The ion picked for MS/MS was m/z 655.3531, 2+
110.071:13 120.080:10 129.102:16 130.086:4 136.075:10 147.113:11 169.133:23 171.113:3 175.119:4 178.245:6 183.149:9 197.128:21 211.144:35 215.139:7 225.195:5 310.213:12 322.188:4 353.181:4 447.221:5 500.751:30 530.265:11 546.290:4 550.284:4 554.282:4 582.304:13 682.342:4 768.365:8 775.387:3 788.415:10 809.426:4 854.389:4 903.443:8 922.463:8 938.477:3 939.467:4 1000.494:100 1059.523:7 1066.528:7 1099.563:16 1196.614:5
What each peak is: 147.11 [y1 +K] | 447.22 [y4 +QGD] | 546.29 [y5 +V] | 788.42 [y7 +LE] | 903.44 [y8 +D] | 1000.49 [y9 +P] | 500.75 [y9^2] | 1099.56 [y10 +V] | 550.28 [y10^2] | 1196.61 [y11 +P] | 211.14 [b2 +IP] | 310.21 [b3 +V] | 129.10 [y1-H2O] | 130.09 [y1-NH3] | 183.15 [a2] | 169.13 [int(PV-CO)] | 197.13 [int(PV)] | 554.28 [int(PDLEV)] | 682.34 [int(PDLEVQ)]
Rank 1: IPVPDLEVQGDK (99%)
Molecular formula: C58H96N14O20 | Precursor mass error: -0.7 ppm | Backbone bonds with an ion: 8 of 11 | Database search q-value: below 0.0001 | Precursor neutral mass: 1308.692 Da

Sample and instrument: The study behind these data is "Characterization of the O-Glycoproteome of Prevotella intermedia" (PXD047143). Sample: Prevotella intermedia ATCC 25611 = DSM 20706. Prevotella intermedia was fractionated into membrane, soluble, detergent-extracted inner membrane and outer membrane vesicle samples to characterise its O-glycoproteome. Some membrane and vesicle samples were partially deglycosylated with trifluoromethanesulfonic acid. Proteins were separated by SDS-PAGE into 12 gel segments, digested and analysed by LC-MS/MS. The sample: strain: ATCC 25611. The enzyme used for digestion was trypsin. The spectra were recorded on Orbitrap Fusion Lumos.